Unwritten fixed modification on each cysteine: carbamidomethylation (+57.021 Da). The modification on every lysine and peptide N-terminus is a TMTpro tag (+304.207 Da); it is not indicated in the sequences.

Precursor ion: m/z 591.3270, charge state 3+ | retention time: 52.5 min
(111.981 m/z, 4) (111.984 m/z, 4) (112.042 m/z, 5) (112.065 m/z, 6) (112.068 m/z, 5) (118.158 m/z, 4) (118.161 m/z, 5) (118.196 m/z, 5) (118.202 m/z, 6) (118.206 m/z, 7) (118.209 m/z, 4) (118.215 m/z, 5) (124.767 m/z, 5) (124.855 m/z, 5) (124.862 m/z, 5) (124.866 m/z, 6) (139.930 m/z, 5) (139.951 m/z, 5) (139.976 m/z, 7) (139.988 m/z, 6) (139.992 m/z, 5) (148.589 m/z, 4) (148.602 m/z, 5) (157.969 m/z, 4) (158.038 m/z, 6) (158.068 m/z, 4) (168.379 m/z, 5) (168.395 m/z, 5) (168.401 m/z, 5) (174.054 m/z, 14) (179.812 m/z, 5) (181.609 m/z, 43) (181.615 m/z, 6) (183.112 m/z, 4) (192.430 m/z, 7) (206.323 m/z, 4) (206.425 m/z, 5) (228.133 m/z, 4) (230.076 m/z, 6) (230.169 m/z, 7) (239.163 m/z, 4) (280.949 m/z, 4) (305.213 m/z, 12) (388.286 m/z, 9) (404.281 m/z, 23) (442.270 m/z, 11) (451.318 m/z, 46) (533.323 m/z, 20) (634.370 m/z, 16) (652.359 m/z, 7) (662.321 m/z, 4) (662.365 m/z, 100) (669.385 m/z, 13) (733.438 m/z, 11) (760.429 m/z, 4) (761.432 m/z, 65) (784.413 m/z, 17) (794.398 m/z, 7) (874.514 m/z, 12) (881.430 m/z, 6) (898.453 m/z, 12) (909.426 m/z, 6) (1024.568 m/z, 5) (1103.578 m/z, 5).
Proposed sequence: VEEVLNDW(+31.99)K
Chance of being right: 0.90
Formula: C67[13C]14H128N14[15N]4O25 | Monoisotopic mass: 1770.9649 Da | Precursor error: -3.2 ppm | Matched intensity: 56% | Cleavages seen: 8 of 8 | Source protein: Rab3 GTPase-activating protein catalytic subunit (RAB3GAP1, Q15042) | Position in protein: 30-38 | Observed mass: 1770.959 Da
Fragment ions:
int(LN) 228.133
int(ND) 230.076
cleaved tag 305.213
b1 404.281
y1 451.318
b2 533.323
a3 634.370
y2-NH3 652.359
b3 662.365
y2 669.385
a4 733.438
b4 761.432
y3 784.413
b5 874.514
y4-NH3 881.430
y4 898.453
b7 1103.578

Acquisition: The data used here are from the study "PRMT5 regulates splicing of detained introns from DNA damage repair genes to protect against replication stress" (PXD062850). Organism(s): Homo sapiens. Sample details: material: Merkel cell carcinoma cells. Enzyme: trypsin. Instrument: Orbitrap Eclipse, HCD.